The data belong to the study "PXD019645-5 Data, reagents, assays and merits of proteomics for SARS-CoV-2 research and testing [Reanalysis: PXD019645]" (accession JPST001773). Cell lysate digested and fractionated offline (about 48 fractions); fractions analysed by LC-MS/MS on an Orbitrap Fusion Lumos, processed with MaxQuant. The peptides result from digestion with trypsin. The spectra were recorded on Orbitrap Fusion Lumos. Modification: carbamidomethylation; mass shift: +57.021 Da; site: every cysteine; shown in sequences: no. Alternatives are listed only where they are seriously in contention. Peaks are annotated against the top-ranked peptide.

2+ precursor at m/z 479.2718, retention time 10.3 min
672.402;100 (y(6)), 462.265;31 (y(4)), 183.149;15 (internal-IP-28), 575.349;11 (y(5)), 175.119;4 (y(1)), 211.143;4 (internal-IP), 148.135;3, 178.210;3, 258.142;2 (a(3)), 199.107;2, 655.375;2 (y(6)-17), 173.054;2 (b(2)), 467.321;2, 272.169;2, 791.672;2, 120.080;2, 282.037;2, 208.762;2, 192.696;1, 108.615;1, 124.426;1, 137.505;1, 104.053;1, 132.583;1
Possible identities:
1. DGIPISSLR	secure, 99%
Elemental formula: C41H72N12O14
Calculated mass: 956.5291 Da
Error: -0.1 ppm
Bond coverage: 5 of 8
Neutral mass: 956.529 Da